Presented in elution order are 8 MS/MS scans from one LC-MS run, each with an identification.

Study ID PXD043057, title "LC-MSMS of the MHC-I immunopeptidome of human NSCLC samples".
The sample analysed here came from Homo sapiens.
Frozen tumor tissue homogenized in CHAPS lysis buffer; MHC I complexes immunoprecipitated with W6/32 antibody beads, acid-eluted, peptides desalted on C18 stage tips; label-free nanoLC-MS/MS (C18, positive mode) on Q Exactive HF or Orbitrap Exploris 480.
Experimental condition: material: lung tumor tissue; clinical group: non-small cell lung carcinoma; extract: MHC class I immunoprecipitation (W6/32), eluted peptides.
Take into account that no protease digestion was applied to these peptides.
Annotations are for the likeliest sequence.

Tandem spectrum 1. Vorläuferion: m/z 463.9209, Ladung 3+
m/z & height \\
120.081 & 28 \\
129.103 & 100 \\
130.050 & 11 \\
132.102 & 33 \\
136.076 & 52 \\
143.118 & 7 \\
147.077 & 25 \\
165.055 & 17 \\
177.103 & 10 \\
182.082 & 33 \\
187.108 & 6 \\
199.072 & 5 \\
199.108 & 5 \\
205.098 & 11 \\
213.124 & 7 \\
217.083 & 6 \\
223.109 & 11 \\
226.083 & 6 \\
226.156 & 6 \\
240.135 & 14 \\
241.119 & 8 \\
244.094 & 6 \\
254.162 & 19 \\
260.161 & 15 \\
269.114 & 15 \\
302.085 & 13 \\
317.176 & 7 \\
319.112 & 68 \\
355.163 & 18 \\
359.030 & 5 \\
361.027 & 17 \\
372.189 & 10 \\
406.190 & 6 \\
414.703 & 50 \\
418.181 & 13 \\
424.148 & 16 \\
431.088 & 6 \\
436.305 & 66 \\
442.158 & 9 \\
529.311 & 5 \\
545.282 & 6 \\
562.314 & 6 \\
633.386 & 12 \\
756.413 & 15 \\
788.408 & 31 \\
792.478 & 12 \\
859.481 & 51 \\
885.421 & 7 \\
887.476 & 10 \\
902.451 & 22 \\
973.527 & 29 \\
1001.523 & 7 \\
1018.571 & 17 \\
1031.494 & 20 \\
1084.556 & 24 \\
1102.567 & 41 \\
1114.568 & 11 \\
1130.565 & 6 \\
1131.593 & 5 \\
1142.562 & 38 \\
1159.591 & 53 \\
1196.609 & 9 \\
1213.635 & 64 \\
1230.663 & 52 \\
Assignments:
- 132.10: y1
- 136.08: Imm-Y
- 240.14: b2-H2O
- 241.12: b2-NH3
- 355.16: b3-NH3
- 372.19: b3
- 792.48: y6
- 1018.57: y8
- 1131.59: a9
- 1142.56: b9-NH3
- 1159.59: b9
Candidate peptides:
- KENPEKRYNVL, 0.90

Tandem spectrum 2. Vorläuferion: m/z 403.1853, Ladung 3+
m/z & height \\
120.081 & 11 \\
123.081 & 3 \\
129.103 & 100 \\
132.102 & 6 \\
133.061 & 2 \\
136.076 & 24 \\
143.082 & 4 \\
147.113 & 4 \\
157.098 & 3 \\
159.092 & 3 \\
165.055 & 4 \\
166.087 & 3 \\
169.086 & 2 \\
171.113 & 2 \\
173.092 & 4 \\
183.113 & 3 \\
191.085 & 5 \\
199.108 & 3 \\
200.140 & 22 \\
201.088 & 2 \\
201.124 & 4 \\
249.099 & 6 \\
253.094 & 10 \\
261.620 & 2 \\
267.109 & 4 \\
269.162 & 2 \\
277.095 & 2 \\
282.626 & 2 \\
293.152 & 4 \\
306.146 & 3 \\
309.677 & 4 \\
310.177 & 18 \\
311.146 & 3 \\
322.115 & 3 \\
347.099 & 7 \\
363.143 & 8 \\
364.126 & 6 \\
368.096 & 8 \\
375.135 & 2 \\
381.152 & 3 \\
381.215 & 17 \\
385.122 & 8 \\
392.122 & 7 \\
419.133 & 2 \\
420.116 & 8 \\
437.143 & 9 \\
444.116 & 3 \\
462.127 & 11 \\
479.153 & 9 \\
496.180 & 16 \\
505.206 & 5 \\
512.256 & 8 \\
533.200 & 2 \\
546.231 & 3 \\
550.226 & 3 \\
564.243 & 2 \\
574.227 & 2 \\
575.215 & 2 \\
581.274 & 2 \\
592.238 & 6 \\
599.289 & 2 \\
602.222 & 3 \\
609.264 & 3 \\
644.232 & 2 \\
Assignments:
- 136.08: Imm-Y
- 293.15: y2-NH3
- 310.18: y2
- 363.14: b3-H2O
- 364.13: b3-NH3
- 381.15: b3
- 381.22: y3
- 479.15: b4-NH3
- 496.18: b4
- 512.26: y4
- 581.27: y5-H2O
- 592.24: b5-NH3
- 599.29: y5
- 609.26: b5
Candidate peptides:
- NEHDLSMAKY, 0.99

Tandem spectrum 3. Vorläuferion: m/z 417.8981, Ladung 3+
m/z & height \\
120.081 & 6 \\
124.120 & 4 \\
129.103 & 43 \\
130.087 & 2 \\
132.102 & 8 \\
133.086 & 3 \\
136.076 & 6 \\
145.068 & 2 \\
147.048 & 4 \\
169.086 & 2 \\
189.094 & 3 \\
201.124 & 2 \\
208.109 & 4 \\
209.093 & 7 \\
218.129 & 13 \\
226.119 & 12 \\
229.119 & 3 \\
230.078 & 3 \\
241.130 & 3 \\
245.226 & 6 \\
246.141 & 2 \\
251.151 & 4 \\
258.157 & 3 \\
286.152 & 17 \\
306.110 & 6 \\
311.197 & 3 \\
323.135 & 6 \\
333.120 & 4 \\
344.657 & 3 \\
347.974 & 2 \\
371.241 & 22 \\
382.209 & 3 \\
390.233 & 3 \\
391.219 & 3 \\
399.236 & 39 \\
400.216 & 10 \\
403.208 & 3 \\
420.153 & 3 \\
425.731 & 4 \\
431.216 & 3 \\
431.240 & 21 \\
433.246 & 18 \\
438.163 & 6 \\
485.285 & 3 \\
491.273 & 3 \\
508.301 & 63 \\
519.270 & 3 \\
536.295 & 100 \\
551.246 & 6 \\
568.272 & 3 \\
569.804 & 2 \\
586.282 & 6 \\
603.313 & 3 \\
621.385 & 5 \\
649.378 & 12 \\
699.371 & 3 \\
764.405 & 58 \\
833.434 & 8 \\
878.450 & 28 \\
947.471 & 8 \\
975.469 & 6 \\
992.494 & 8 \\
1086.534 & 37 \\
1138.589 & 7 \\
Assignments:
- 132.10: y1
- 201.12: int(LD-CO)
- 229.12: int(LD)
- 230.08: int(DN)
- 251.15: int(LH)
- 258.16: a2
- 286.15: b2
- 371.24: a3
- 382.21: b3-NH3
- 399.24: b3
- 431.22: b7-NH3++
- 508.30: a4
- 519.27: b4-NH3
- 536.30: b4
- 586.28: y5-NH3
- 603.31: y5
- 621.39: a5
- 649.38: b5
- 699.37: y6-NH3
- 764.41: b6
- 878.45: b7
- 975.47: b8-NH3
- 992.49: b8
Candidate peptides:
- RELHLDNNKL, 0.99

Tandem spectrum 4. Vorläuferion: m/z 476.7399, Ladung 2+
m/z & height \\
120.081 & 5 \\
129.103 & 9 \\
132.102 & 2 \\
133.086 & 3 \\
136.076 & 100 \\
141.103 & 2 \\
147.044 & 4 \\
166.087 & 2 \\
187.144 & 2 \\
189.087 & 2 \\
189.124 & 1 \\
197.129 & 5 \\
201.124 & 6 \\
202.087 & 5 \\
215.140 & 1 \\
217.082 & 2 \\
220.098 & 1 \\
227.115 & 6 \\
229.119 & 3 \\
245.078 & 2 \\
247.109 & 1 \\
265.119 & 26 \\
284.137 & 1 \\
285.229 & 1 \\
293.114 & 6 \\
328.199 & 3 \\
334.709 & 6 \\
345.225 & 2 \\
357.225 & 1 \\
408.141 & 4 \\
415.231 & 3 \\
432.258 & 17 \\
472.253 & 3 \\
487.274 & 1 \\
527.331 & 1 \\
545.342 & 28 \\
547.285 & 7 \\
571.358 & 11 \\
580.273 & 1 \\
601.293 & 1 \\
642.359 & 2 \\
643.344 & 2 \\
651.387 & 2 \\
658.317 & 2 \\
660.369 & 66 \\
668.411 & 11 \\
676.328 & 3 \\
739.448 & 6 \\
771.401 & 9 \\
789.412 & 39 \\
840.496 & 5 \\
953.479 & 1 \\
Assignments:
- 132.10: y1
- 136.08: Imm-Y
- 189.12: y2
- 201.12: int(IS)
- 217.08: int(ED-CO)
- 229.12: int(DI)
- 245.08: int(ED)
- 265.12: a2
- 293.11: b2
- 328.20: y3-NH3
- 345.23: y3
- 357.23: int(ISR)
- 408.14: b3
- 415.23: y4-NH3
- 432.26: y4
- 472.25: int(DISR)
- 527.33: y5-H2O
- 545.34: y5
- 642.36: y6-H2O
- 643.34: y6-NH3
- 660.37: y6
- 771.40: y7-H2O
- 789.41: y7
Candidate peptides:
- YEDISRGL, 0.99

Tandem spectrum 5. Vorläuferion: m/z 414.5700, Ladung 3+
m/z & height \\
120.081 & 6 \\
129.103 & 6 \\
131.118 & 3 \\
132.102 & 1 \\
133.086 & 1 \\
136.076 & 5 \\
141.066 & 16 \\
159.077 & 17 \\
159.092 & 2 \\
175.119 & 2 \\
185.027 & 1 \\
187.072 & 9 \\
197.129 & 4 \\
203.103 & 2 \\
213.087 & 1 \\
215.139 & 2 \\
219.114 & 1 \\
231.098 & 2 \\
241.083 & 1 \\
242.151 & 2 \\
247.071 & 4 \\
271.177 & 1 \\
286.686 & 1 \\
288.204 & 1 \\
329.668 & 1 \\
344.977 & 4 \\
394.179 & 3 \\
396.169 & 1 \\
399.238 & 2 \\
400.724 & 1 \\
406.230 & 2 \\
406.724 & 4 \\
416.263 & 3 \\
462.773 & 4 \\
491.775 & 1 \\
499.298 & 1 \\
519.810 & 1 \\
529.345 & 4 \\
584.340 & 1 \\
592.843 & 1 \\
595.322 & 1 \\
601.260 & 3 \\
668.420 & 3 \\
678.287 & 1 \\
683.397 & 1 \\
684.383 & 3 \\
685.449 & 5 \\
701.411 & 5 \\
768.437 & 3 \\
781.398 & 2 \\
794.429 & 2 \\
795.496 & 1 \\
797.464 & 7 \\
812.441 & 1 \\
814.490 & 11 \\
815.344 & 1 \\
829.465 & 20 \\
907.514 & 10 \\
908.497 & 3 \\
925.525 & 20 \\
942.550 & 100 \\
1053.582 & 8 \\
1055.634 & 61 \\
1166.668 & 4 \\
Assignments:
- 132.10: y1
- 159.08: a2
- 187.07: b2
- 242.15: int(LQ)
- 271.18: y2-NH3
- 288.20: y2
- 399.24: y3-NH3
- 416.26: y3
- 462.77: y7-H2O++
- 519.81: y8-NH3++
- 529.35: y4
- 592.84: y9++
- 668.42: y5-NH3
- 685.45: y5
- 797.46: y6-NH3
- 814.49: y6
- 925.53: y7-NH3
- 942.55: y7
- 1055.63: y8
- 1166.67: y9-H2O
Candidate peptides:
- GELQERIQRL, 0.99

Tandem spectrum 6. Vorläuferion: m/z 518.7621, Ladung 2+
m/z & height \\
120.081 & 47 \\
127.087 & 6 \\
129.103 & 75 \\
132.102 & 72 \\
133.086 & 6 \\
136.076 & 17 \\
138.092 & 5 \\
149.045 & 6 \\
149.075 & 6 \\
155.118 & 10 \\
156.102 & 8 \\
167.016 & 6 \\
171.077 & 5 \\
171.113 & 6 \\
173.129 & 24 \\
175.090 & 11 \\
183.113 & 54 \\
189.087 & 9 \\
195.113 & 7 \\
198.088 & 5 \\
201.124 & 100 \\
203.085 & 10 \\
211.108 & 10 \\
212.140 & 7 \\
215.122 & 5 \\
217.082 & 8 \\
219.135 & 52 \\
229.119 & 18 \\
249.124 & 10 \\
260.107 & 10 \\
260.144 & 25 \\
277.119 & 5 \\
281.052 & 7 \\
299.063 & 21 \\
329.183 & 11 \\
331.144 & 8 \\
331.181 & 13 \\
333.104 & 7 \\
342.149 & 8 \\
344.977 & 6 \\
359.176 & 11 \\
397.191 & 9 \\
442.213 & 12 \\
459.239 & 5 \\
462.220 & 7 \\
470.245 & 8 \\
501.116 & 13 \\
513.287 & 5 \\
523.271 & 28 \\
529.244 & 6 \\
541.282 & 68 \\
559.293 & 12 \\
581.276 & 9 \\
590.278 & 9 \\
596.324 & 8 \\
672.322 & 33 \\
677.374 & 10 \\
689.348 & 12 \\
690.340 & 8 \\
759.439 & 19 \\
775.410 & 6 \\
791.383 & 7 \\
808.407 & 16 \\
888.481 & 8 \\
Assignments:
- 132.10: y1
- 175.09: int(AM-CO)
- 201.12: a2
- 203.09: int(AM)
- 211.11: b2-H2O
- 219.14: y2
- 229.12: b2
- 260.11: int(MQ)
- 260.14: int(MK)
- 329.18: y3-H2O
- 331.14: int(AMQ)
- 331.18: int(MKA)
- 342.15: b3-H2O
- 459.24: int(KAMQ)
- 462.22: int(MKAM)
- 470.25: b4-H2O
- 541.28: b5-H2O
- 559.29: b5
- 672.32: b6-H2O
- 690.34: b6
- 791.38: y7-NH3
- 808.41: y7
Candidate peptides:
- EVMKAMQSL, 0.99

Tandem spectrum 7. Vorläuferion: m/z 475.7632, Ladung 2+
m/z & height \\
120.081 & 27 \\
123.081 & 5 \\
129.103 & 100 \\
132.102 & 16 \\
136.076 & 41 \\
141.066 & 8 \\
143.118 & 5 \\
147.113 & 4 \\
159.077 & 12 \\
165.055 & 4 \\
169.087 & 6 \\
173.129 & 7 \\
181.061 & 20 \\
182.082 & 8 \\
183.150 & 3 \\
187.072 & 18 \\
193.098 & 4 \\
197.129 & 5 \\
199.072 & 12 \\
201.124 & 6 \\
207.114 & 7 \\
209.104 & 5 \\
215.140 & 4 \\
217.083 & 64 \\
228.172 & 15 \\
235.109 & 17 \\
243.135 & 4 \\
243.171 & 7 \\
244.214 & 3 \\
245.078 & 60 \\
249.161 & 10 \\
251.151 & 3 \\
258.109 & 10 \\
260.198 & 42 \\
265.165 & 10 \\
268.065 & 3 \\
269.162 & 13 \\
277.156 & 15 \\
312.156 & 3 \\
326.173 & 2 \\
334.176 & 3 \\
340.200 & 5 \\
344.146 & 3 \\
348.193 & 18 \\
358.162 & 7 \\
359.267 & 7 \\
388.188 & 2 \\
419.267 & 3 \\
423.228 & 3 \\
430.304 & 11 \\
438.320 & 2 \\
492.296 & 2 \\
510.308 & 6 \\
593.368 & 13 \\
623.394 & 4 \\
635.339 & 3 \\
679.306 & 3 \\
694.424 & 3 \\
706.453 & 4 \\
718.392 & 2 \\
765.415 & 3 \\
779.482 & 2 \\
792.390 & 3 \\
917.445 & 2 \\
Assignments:
- 132.10: y1
- 136.08: Imm-Y
- 217.08: a2
- 243.17: y2-NH3
- 245.08: b2
- 260.20: y2
- 334.18: int(YAV)
- 348.19: int(LYA)
- 358.16: b3
- 359.27: y3
- 430.30: y4
- 593.37: y5
- 706.45: y6
Candidate peptides:
- DELYAVKI, 0.99

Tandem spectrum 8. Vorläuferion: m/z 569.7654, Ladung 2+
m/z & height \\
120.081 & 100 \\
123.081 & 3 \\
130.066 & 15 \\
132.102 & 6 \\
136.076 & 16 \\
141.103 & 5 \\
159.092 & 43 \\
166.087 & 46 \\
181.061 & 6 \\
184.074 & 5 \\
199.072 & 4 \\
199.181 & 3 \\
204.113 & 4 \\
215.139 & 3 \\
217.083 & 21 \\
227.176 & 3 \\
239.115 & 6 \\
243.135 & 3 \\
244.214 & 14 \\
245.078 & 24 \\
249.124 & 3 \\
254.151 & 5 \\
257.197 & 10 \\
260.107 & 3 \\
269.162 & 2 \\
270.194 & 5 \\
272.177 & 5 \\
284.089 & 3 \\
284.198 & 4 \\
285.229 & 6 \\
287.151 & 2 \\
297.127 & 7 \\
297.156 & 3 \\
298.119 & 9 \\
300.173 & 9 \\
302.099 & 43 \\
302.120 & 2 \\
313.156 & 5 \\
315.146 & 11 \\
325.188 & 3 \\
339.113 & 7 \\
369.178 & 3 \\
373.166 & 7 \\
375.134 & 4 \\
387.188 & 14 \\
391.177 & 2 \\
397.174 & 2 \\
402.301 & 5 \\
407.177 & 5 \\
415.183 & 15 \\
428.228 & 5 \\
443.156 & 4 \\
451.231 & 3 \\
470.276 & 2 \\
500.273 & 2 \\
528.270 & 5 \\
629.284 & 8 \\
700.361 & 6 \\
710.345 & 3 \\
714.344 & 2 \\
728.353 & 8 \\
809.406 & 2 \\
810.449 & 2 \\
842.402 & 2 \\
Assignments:
- 120.08: Imm-F
- 159.09: Imm-W
- 166.09: y1
- 199.18: int(IL-CO)
- 217.08: a2
- 227.18: int(IL)
- 245.08: b2
- 260.11: int(QM)
- 272.18: int(LW-CO)
- 284.09: b3-H2O
- 284.20: int(GIL)
- 287.15: int(WQ-CO)
- 297.13: y2
- 300.17: int(LW)
- 302.10: b3
- 315.15: int(WQ)
- 387.19: a4
- 397.17: b4-H2O
- 407.18: y3-H2O
- 415.18: b4
- 428.23: int(LWQ)
- 470.28: int(GILW)
- 500.27: a5
- 528.27: b5
- 714.34: b6
- 842.40: b7
Candidate peptides:
- DEGILWQMF, 0.99